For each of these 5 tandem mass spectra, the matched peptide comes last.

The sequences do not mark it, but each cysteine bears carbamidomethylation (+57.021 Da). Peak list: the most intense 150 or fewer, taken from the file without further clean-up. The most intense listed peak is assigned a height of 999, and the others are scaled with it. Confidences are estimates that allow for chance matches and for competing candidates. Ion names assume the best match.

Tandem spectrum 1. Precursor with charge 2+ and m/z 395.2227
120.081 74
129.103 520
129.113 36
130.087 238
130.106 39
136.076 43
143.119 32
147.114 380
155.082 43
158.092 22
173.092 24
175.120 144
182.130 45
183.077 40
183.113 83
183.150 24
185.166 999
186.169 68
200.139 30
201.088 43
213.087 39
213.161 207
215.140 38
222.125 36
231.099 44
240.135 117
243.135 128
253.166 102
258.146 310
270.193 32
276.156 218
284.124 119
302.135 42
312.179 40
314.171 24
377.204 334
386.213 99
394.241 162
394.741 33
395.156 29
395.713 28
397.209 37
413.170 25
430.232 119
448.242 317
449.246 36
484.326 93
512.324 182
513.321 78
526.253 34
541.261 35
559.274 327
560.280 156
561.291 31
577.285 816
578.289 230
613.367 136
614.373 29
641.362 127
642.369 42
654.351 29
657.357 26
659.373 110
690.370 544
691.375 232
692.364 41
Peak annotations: 129.103: y1-H2O+; 130.087: y1-NH3+; 130.106: y1-H2O+ iso1; 147.114: y1+; 155.082: internal-AT-H2O; 173.092: internal-AT; 183.077: internal-EA-H2O; 185.166: a2+; 186.169: a2+ iso1; 201.088: internal-EA; 213.087: internal-TE-H2O; 213.161: b2+; 215.140: internal-LE-CO; 231.099: internal-TE; 243.135: internal-LE; 258.146: y2-H2O+; 276.156: y2+; 284.124: internal-EAT-H2O; 302.135: internal-EAT; 314.171: internal-LEA; 377.204: y3+; 386.213: prec-H2O++; 430.232: y4-H2O+; 448.242: y4+; 449.246: y4+ iso1; 559.274: y5-H2O+; 560.280: y5-H2O+ iso1; 577.285: y5+; 578.289: y5+ iso1; 690.370: y6+; 691.375: y6+ iso1
Leading candidate: VLEATEK
ID confidence: almost certain
PTMs: none | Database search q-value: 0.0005

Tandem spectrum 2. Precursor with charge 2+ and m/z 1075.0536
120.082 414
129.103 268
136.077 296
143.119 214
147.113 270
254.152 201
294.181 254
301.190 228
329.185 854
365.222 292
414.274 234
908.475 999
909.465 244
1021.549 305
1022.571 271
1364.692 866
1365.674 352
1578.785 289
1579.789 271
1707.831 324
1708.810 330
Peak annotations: 120.082: imm. F; 129.103: y1-H2O+; 147.113: y1+; 254.152: b3-H2O+; 294.181: y2+; 329.185: b4+; 365.222: y3+; 908.475: y8+; 1021.549: y9+; 1364.692: y12+; 1578.785: y14+; 1579.789: y14+ iso1; 1707.831: y15+
Leading candidate: ISAGIEDVDDLISDLDIAFK
ID confidence: highly likely
PTMs: none | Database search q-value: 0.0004

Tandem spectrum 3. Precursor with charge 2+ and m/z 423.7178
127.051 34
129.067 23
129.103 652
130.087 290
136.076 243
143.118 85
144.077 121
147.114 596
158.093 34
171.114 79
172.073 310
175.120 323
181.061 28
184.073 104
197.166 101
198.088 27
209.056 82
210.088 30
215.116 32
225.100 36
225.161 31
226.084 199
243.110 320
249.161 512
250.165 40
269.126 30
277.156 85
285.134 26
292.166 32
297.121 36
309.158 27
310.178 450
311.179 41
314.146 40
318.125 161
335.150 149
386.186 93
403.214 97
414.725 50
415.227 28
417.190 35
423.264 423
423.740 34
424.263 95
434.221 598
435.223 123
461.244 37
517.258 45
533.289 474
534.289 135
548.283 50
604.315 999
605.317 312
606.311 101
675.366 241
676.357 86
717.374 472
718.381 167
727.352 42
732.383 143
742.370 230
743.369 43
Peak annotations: 129.067: internal-GA; 143.118: internal-AV-CO; 144.077: a2+; 158.093: y1-NH3+; 171.114: internal-AV; 172.073: b2+; 175.120: y1+; 215.116: a3+; 225.100: b3-H2O+; 226.084: b3-NH3+; 243.110: b3+; 297.121: b4-NH3+; 314.146: b4+; 318.125: y2-NH3+; 335.150: y2+; 417.190: y3-NH3+; 434.221: y3+; 435.223: y3+ iso1; 533.289: y4+; 534.289: y4+ iso1; 604.315: y5+; 605.317: y5+ iso1; 675.366: y6+; 732.383: y7+
Leading candidate: NGAAVVCR
ID confidence: almost certain
PTMs: only the fixed ones | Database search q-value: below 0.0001

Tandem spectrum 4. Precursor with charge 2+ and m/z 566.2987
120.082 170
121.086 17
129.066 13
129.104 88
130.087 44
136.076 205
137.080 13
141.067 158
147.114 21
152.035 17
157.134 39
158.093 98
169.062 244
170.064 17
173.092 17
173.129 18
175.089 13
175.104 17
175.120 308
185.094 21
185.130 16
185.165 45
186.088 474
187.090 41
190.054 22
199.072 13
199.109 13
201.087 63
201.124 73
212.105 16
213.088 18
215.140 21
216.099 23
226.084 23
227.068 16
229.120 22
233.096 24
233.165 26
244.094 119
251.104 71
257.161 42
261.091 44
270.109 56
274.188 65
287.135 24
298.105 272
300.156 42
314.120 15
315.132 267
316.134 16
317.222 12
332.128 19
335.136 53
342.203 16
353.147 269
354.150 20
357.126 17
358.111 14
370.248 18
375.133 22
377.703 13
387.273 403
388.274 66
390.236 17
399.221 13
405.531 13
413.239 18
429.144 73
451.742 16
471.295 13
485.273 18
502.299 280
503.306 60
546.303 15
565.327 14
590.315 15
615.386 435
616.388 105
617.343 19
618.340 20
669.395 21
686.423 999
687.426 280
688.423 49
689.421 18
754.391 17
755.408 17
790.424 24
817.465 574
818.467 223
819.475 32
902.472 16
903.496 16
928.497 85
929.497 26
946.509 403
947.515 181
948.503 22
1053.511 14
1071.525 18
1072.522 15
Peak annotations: 157.134: internal-AL-CO; 158.093: a2+; 169.062: b2-NH3+; 170.064: b2-NH3+ iso1; 175.120: y1+; 185.130: internal-AL; 186.088: b2+; 187.090: b2+ iso1; 201.124: internal-LD-CO; 216.099: internal-NE-CO; 226.084: internal-NE-H2O; 229.120: internal-LD; 233.096: internal-EM-CO; 244.094: internal-NE; 257.161: y2-NH3+; 261.091: internal-EM; 274.188: y2+; 287.135: a3+; 298.105: b3-NH3+; 300.156: internal-ALD; 314.120: internal-EMA-H2O; 315.132: b3+; 316.134: b3+ iso1; 332.128: internal-EMA; 342.203: internal-LDL; 357.126: internal-NEM-H2O; 370.248: y3-NH3+; 375.133: internal-NEM; 387.273: y3+; 388.274: y3+ iso1; 413.239: internal-ALDL; 429.144: b4-NH3+; 485.273: y4-NH3+; 502.299: y4+; 503.306: y4+ iso1; 615.386: y5+; 616.388: y5+ iso1; 669.395: y6-NH3+; 686.423: y6+; 687.426: y6+ iso1; 688.423: y6+ iso2; 689.421: y6+ iso3; 817.465: y7+; 818.467: y7+ iso1; 819.475: y7+ iso2; 928.497: y8-H2O+; 929.497: y8-H2O+ iso1; 946.509: y8+; 947.515: y8+ iso1
Leading candidate: ANEMALDLVR
ID confidence: almost certain
PTMs: none | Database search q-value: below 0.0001

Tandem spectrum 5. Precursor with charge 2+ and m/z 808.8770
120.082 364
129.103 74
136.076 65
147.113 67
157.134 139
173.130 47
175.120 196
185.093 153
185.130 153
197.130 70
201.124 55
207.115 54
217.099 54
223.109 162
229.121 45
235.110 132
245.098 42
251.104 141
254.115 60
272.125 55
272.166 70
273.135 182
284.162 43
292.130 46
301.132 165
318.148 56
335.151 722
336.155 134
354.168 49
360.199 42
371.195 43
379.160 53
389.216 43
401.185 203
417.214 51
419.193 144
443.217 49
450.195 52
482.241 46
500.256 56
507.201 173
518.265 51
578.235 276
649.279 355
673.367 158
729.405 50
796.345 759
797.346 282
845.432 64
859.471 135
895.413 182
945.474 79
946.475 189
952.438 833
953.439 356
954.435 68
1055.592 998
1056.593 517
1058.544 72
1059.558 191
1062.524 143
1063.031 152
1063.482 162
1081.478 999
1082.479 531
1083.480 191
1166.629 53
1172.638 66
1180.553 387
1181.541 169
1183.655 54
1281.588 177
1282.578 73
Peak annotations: 120.082: imm. F; 173.130: internal-TV-CO; 175.120: y1+; 201.124: internal-TV; 207.115: a2+; 217.099: b2-H2O+; 229.121: internal-VE; 235.110: b2+; 318.148: b3-H2O+; 335.151: y2+; 336.155: y2+ iso1; 419.193: b4-H2O+; 507.201: y4+; 518.265: b5-H2O+; 578.235: y5+; 649.279: y6+; 796.345: y7+; 797.346: y7+ iso1; 895.413: y8+; 952.438: y9+; 953.439: y9+ iso1; 954.435: y9+ iso2; 1081.478: y10+; 1082.479: y10+ iso1; 1083.480: y10+ iso2; 1180.553: y11+; 1281.588: y12+
Leading candidate: FSTTVEGVFAAGDCR
ID confidence: almost certain
PTMs: only the fixed ones | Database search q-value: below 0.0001

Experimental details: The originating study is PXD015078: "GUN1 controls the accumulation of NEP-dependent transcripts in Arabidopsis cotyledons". Sample origin: Arabidopsis thaliana. Proteins were proteolysed with trypsin. MS instrument: Q Exactive.